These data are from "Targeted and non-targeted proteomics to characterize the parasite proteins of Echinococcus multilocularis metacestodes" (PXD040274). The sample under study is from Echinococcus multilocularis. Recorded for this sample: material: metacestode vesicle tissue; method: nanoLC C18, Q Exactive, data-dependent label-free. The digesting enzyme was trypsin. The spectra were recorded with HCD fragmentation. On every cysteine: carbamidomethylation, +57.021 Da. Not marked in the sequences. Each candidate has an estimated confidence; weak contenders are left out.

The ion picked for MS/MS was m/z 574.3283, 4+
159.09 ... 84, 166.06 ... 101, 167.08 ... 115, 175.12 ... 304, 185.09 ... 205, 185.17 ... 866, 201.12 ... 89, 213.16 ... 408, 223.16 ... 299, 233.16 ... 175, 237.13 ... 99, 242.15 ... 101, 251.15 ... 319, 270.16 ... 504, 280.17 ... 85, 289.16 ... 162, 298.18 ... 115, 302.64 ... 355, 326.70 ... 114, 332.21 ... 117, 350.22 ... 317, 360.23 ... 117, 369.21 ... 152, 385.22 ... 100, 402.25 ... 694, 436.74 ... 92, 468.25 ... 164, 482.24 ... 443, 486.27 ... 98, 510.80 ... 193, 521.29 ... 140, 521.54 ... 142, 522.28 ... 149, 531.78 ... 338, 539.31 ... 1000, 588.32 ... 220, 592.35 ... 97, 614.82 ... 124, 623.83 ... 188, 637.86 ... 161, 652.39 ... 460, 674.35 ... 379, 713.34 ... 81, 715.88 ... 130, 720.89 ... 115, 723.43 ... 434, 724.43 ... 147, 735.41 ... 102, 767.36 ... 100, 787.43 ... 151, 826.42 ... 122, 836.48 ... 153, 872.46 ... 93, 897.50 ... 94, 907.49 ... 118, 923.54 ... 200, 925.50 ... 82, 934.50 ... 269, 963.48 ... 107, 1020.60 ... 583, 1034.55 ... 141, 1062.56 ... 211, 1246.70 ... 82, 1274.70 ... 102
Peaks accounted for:
167.08 → int PS-H2O
175.12 → y1
185.09 → int PS
185.17 → a2
201.12 → int SL
213.16 → b2
223.16 → int HI-CO
237.13 → int VH
251.15 → int HI
270.16 → y4²⁺
280.17 → int PSL-H2O
289.16 → y2
298.18 → int PSL
326.70 → y5²⁺
332.21 → b3-H2O
350.22 → b3
369.21 → int PSLA
385.22 → y3-NH3
402.25 → y3
510.80 → y9²⁺
521.29 → y18⁴⁺
521.54 → y18⁴⁺ M+1
522.28 → y4-NH3
539.31 → y4
588.32 → b10²⁺
637.86 → b11²⁺
652.39 → y5
720.89 → b13-H2O²⁺
723.43 → y6
907.49 → y16-H2O²⁺
923.54 → y8
1020.60 → y9
1246.70 → a11
1274.70 → b11
Top hit: LVHIDRPLACVPSLAIHLNR - 0.99
Modified residues: only the fixed ones
Error: -0.0 ppm
Share of listed intensity explained: 65%
Backbone bonds with an ion: 11 of 19
Protein: Aspartyl aminopeptidase (EmuJ_001083400, A0A068YIJ3)
Residues: 780-799
Organism: Echinococcus multilocularis
Measured neutral mass: 2293.284 Da
Stretches of unproven order: L1-V2, I4-C10, S13-L14
Probable second peptide in the scan: LVFLGLDNAGK [z=2] - b3 360.23, y7 674.35, y8 787.43, y9 934.50